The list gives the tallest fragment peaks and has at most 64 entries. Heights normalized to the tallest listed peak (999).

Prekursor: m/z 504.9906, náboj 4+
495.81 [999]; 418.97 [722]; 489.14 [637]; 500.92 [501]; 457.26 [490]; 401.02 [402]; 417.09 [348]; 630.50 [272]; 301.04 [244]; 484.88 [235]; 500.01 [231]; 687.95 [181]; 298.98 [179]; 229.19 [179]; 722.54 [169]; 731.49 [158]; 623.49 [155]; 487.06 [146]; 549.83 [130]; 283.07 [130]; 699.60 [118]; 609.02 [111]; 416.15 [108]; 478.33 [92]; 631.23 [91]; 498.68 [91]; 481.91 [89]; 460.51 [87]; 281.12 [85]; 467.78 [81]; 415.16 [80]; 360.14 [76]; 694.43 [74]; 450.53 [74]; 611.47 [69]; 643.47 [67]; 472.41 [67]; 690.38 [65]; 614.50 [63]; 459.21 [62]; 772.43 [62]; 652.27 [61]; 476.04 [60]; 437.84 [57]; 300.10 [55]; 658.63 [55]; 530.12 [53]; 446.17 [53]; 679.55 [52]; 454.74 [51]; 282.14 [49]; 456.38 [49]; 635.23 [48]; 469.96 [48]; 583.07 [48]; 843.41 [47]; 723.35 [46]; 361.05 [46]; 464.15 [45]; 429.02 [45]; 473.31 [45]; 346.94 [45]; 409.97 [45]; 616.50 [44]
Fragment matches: 229.19 (y4 2+); 283.07 (b3-H2O); 301.04 (b3); 360.14 (y3); 416.15 (b11 3+); 457.26 (y4); 460.51 (y8 2+); 549.83 (b10 2+); 623.49 (b11 2+); 630.50 (y17 3+); 643.47 (y6); 687.95 (b12 2+); 722.54 (b13-H2O 2+); 731.49 (b13 2+); 772.43 (y7)
Shortlist:
1. KGDENRPDGEM[Oxidation]ESVPKGR (99%)
PTMs: oxidation on M11
Intensity explained: 27%
Backbone bonds with an ion: 8 of 17
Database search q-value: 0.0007
Protein: Eukaryotic translation initiation factor 4B (EIF4B, A0A6J0SHE3)
Residues: 536-553
Species: Pogona vitticeps
Measured neutral mass: 2015.933 Da
Order not fixed by the main ion series: G2-D3, E4-E10, K16-R18

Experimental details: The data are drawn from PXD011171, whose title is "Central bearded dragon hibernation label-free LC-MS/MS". The sample originates from Pogona vitticeps. The sample was digested using trypsin. Instrument of acquisition: Orbitrap Fusion Lumos. MS2 resolution: low (0.5 m/z tolerance).